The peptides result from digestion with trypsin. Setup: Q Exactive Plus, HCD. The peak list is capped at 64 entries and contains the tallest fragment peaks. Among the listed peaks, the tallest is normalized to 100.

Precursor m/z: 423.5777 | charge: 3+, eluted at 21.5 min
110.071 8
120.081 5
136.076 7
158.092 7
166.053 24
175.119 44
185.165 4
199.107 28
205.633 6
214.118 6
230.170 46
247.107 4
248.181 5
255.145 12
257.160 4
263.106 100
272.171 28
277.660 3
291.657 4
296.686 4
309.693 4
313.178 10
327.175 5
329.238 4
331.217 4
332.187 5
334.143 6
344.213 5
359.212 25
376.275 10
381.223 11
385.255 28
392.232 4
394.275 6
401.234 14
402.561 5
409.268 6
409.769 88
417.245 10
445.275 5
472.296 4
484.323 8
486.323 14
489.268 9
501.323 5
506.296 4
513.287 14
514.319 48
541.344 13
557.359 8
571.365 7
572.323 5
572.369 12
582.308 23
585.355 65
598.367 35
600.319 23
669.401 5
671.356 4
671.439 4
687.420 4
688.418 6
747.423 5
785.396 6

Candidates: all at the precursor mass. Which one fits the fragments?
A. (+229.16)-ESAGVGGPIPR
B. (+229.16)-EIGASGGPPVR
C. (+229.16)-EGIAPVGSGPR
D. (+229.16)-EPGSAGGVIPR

D

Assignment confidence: 0.99
Labelled peaks: 230.170 whole tag, 175.119 y1, 598.367 y6, 272.171 y2, 385.255 y3, 359.212 b1, 600.319 b4, 582.308 b4-H2O, 513.287 b3, 541.344 y5, 255.145 y2-NH3, 484.323 y4, 158.092 y1-NH3, 785.396 b7, 214.118 int GGV, 572.323 a4, 669.401 y7, 671.356 b5, 331.217 a1